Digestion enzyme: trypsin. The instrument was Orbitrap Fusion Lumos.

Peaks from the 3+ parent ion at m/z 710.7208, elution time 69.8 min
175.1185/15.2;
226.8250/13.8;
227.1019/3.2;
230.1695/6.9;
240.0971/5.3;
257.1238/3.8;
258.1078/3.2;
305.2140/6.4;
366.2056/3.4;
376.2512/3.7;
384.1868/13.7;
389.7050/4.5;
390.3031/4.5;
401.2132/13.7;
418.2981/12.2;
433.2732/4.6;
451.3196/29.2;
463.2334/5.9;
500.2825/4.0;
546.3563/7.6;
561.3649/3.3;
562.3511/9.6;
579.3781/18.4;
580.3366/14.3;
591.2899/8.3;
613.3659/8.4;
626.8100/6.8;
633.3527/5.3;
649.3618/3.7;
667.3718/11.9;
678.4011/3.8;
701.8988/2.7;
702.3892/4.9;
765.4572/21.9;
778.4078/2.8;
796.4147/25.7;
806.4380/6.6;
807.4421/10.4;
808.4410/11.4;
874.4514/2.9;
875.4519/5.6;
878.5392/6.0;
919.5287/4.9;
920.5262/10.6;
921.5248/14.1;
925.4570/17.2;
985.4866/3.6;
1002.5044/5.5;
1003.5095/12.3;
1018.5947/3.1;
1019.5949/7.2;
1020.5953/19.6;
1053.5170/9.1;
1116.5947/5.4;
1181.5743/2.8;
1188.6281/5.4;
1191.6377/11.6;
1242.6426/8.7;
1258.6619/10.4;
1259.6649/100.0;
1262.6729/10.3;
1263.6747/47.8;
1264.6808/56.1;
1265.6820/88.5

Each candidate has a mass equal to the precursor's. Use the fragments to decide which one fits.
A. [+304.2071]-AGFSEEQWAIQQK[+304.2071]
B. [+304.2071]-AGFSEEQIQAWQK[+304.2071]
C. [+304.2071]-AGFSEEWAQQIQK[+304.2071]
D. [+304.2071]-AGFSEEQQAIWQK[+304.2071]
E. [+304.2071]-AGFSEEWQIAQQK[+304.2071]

Option D.

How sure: 0.99
What each peak is: {"y1": 451.3196, "y2": 579.3781, "y3": 765.4572, "y4": 878.5392, "b1": 376.2512, "b2": 433.2732, "b3": 580.3366, "b4": 667.3718, "b5": 796.4147, "b6": 925.4570, "b7": 1053.5170, "b8": 1181.5743, "y2-H2O": 561.3649, "y2-NH3": 562.3511, "b4-H2O": 649.3618, "b5-H2O": 778.4078, "intact tag": 305.2140}
Looks chimeric with: [+304.2071]-LQMELVPER (2+, m/z 709.90): y1 175.1185, y3 401.2132, y4 500.2825, b2 546.3563, y5 613.3659, b4 806.4380, b5 919.5287, b6 1018.5947